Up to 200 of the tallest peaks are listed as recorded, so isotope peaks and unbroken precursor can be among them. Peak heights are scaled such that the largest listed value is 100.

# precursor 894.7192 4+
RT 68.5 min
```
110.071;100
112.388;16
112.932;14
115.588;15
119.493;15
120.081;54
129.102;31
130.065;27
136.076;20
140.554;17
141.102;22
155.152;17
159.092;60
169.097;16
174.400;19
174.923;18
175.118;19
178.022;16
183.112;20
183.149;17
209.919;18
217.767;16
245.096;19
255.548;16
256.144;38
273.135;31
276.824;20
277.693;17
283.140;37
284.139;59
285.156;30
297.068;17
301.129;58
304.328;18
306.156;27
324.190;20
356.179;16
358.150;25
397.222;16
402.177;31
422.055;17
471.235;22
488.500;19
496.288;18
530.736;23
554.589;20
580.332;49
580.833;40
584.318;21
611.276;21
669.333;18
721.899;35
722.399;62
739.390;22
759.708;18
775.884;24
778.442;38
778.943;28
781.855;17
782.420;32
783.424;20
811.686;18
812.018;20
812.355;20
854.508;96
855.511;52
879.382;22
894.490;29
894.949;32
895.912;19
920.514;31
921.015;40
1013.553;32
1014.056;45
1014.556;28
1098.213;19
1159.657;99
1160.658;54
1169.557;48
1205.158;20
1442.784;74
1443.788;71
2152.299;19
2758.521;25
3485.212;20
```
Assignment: HYTPVALSANDPANVWGNLLPWPAHPATLVPTR 90%
Modifications: none | Calculated mass: 3574.8474 Da | Matched intensity: 62% | Bonds covered: 13 of 32 | Organism: Escherichia coli
Fragment annotation:
110.071 immonium H
136.076 immonium Y
141.102 internal PA-CO
159.092 immonium W
169.097 internal PA
175.118 y1+
256.144 internal PW-CO
273.135 a2+
283.140 internal PAN
284.139 internal PW
285.156 internal ANV
301.129 b2+
306.156 internal PAH
358.150 internal WGN
397.222 internal LPW
402.177 b3+
471.235 internal ANVW
496.288 y9++
580.332 y11++
580.833 y11++ iso1
669.333 b6+
721.899 y13++
775.884 b15++
778.442 y14++
778.943 y14++ iso1
782.420 b7+
783.424 b7+ iso1
854.508 y8+
855.511 y8+ iso1
920.514 y17++
921.015 y17++ iso1
1013.553 y18++
1014.056 y18++ iso1
1014.556 y18++ iso2
1159.657 y11+
1160.658 y11+ iso1
1169.557 b11+
1442.784 y13+
1443.788 y13+ iso1

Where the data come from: Species sampled: Escherichia coli. Sample details: strain: K-12 BW25113; material: cell lysate (soluble high molecular weight proteome); treatment: crosslinked with disuccinimidyl suberate; extract: SEC fractions pooled, SCX and hSAX fractionation; fraction: SCX 18, hSAX 10. Protein cleavage by trypsin. The experiment used Q Exactive as its mass spectrometer.